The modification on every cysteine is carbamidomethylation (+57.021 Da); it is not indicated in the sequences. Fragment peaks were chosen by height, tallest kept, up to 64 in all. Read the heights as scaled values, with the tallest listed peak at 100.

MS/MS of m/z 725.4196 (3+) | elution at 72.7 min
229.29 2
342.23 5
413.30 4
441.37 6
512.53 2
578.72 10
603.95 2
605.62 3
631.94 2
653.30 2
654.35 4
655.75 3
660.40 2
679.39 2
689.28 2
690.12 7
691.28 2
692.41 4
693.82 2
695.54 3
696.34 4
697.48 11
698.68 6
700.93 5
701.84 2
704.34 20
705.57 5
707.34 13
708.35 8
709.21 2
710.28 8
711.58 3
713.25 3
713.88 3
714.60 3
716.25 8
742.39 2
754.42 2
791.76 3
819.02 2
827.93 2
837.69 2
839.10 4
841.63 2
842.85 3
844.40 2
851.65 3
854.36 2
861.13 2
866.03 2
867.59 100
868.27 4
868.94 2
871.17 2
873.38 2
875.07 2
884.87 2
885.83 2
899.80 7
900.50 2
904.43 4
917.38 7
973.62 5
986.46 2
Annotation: none made
Match: no reliable match
Neutral mass: 2173.237 Da

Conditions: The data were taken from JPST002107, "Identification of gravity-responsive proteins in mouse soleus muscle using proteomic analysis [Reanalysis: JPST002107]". This one is from Mus musculus. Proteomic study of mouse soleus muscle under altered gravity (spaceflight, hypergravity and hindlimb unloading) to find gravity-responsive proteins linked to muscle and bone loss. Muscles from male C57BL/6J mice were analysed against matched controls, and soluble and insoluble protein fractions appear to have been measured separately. Sample details: strain: C57BL/6J; material: soleus muscle; treatment: hindlimb unloading. Proteins were proteolysed with trypsin. The data come from LTQ Orbitrap Elite. Fragment tolerance: 0.5 m/z.